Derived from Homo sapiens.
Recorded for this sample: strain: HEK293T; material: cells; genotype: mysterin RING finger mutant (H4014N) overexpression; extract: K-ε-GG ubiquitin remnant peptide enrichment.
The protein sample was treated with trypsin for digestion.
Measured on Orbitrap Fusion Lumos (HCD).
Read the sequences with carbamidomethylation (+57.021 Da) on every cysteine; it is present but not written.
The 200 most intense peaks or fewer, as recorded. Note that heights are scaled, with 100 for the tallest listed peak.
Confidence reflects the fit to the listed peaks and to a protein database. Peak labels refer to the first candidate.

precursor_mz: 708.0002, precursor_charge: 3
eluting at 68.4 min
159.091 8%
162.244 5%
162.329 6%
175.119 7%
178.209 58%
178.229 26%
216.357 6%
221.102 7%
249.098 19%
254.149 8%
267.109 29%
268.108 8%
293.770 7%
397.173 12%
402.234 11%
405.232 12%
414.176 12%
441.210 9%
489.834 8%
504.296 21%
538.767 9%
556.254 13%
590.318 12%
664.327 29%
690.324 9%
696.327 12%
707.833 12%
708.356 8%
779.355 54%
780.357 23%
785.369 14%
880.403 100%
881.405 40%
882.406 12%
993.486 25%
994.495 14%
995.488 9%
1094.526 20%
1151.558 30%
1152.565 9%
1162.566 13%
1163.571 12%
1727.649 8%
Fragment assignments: Imm-W 159.091 | y1 175.119 | b2-H2O 249.098 | b2 267.109 | y3 405.232 | b3 414.176 | y4 504.296 | y9-H2O++ 538.767 | b8-H2O++ 556.254 | y5 664.327 | y6 779.355 | y6 13C 780.357 | y7 880.403 | y7 13C 881.405 | y7 13C2 882.406 | y8 993.486 | y8 13C 994.495 | y9 1094.526 | y10 1151.558 | y10 13C 1152.565
Suggested sequence: EHFEK[+114.0429]WGTLTDCVVMR
Estimated probability: 99%
Modified residues: a diglycine remnant of ubiquitin on K5; Monoisotopic mass: 2120.9772 Da; Error: +0.7 ppm; Intensity explained: 63%; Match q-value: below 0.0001; From protein: Heterogeneous nuclear ribonucleoprotein A3 (HNRNPA3, P51991); Observed mass: 2120.979 Da; Order not fixed by the main ion series: E1-H2, E4-W6, V14-M15